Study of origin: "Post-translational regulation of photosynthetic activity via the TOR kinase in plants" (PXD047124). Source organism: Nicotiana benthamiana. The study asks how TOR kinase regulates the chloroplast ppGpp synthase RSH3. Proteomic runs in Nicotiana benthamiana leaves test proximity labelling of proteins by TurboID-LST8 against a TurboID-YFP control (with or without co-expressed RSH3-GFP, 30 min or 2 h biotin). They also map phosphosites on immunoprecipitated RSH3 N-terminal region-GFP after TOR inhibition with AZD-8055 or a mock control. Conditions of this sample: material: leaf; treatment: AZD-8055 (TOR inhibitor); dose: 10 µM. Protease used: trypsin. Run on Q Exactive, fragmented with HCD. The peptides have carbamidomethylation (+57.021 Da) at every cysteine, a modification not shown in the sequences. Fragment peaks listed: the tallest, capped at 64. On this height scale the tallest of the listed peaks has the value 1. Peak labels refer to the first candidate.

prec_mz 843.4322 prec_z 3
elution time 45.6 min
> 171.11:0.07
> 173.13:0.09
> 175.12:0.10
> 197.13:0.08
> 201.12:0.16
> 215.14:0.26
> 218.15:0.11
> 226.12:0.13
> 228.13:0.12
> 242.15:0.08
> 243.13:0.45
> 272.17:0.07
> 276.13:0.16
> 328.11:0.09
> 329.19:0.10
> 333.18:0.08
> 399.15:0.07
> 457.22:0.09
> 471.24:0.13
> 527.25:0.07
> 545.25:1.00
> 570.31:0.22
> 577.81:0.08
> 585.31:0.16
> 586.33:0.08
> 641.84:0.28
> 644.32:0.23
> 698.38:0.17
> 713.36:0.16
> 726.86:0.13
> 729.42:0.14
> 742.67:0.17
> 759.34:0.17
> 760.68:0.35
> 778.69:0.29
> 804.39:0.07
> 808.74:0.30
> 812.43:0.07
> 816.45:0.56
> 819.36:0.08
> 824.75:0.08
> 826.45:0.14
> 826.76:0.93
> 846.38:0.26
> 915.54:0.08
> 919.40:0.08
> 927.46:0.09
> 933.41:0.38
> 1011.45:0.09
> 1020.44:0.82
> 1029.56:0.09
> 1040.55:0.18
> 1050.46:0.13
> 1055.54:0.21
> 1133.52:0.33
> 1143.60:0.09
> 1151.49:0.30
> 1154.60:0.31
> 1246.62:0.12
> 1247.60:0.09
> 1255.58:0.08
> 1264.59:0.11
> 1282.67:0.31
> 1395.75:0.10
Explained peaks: [(197.13, "VP internal"), (201.12, "y(2)-NH3"), (215.14, "a(2)"), (218.15, "y(2)"), (228.13, "VQ internal"), (242.15, "QL internal"), (243.13, "b(2)"), (328.11, "PDD internal"), (333.18, "y(3)"), (399.15, "PDDA internal"), (471.24, "b(4)"), (527.25, "y(5)-H2O"), (545.25, "y(5)"), (570.31, "b(5)"), (577.81, "b(10)(2+)"), (641.84, "b(11)(2+)"), (644.32, "y(6)"), (698.38, "b(12)(2+)"), (759.34, "y(7)"), (846.38, "y(8)"), (933.41, "y(9)"), (1020.44, "y(10)"), (1055.54, "b(9)"), (1133.52, "y(11)"), (1154.60, "b(10)"), (1246.62, "y(12)"), (1282.67, "b(11)"), (1395.75, "b(12)")]
Leading candidate: LELDVKPEMVQLLSSSDVPDDAK
Estimated confidence: 0.99
Modifications: none; Monoisotopic mass: 2527.2727 Da; Precursor mass error: +0.8 ppm; Explained intensity: 53%; Backbone bonds with an ion: 15 of 22; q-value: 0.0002; Observed mass: 2527.275 Da
Looks chimeric with: FRPSSAYDSPFLTTNAGGPVYNNVSSLTVGPR, charge 4, m/z 843.67; its peaks: y(1) 175.12, y(2) 272.17, y(3) 329.19, y(7) 729.42, y(8) 816.45, b(9) 1011.45, y(10) 1029.56, y(11) 1143.60, b(11) 1255.58